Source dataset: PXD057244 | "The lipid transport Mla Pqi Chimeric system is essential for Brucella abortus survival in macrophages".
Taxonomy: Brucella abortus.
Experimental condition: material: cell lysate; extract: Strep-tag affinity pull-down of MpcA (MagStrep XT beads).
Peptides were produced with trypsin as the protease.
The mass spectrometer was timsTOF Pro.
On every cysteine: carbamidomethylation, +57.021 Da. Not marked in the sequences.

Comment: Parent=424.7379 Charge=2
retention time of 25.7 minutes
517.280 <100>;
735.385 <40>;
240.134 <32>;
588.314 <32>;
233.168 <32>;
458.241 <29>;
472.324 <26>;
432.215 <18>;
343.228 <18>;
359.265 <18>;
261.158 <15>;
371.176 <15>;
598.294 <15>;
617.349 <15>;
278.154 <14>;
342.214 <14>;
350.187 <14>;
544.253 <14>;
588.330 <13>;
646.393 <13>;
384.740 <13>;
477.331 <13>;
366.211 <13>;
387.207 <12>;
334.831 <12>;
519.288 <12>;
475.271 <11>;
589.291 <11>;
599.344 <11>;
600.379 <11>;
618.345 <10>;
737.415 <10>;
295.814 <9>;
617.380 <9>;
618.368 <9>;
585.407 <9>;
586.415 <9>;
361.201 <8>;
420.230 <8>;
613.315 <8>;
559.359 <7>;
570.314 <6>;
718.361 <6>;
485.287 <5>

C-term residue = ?
The residue is lysine (K).

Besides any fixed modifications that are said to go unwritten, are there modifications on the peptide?
No, there is none to report.

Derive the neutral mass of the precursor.
847.461 Da, where the mass equals 2 times (m/z − 1.00728).

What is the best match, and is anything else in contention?
IFAPAAMK [99%]

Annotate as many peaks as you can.
233.168: a2, 240.134: internal-APA, 261.158: b2, 278.154: y2, 371.176: internal-PAAM, 420.230: y4, 517.280: y5, 588.314: y6, 718.361: y7-NH3, 735.385: y7

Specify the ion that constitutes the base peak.
The signal at m/z 517.280 is annotated y5: the last 5 residues (PAAMK), charge 1+.